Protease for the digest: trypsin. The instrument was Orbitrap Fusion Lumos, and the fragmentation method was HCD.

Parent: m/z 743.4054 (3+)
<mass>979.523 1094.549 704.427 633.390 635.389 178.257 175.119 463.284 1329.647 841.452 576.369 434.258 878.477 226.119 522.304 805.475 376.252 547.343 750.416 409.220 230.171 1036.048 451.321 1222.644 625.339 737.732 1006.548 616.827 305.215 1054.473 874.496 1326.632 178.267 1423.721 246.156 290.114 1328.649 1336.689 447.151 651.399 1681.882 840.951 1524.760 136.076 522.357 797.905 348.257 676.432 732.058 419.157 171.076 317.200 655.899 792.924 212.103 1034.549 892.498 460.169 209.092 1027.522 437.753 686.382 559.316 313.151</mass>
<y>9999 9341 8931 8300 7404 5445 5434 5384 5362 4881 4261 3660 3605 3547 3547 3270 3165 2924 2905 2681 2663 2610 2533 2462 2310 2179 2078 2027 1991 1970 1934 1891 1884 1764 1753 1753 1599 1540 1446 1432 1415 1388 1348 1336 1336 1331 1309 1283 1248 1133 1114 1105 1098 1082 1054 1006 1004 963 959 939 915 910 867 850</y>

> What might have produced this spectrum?
ASIGATSNK[TMTpro]DTQDILYAR
Chance of being right: 90%
Could also be: n/a

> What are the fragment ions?
y1 = 175.119, y2 = 246.156, y3 = 409.220, y4 = 522.304, y5 = 635.389, y6 = 750.416, y7 = 878.477, y8 = 979.523, y9 = 1094.549, b10++ = 625.339, b9-NH3++ = 559.316, b10-NH3++ = 616.827, precursor-NH3+++ = 737.732, internal-DTQD = 460.169, Imm-Y = 136.076, cleaved tag = 305.215

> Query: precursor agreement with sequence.
Referenced to the computed m/z of 743.3996, the error is +7.8 ppm.